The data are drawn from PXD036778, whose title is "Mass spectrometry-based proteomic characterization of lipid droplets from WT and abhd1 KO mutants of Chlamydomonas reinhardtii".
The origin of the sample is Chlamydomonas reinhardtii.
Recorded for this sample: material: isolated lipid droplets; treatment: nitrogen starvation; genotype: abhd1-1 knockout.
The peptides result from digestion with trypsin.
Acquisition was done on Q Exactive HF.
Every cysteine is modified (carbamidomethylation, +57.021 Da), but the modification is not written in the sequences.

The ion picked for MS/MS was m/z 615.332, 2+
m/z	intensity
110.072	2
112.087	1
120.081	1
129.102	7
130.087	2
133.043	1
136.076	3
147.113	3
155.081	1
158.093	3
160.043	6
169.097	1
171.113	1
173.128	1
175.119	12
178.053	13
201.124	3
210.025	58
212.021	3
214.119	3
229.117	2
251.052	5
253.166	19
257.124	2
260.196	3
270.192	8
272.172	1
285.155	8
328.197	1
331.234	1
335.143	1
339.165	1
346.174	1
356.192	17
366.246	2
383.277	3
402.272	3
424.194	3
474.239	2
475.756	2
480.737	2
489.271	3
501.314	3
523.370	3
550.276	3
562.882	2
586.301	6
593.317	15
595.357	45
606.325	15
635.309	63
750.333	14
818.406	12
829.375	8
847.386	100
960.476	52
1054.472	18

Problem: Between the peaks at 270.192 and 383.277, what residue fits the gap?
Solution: The residue mass of leucine or isoleucine (L/I) is 113.084, which matches the gap of 113.085.

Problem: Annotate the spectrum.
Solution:
175.119,y1
635.309,y6
750.333,y7
847.386,y8
424.194,y8++
960.476,y9
480.737,y9++
270.192,b2
383.277,b3
595.357,b5
158.093,y1-NH3
346.174,y3-NH3
829.375,y8-H2O
550.276,y10-NH3++
253.166,b2-NH3
366.246,b3-NH3
475.756,b9-H2O++
606.325,parent-H2O++
112.087,imm. R-NH3

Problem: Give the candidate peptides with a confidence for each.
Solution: LRLPDGTNTSR [very high, 99%]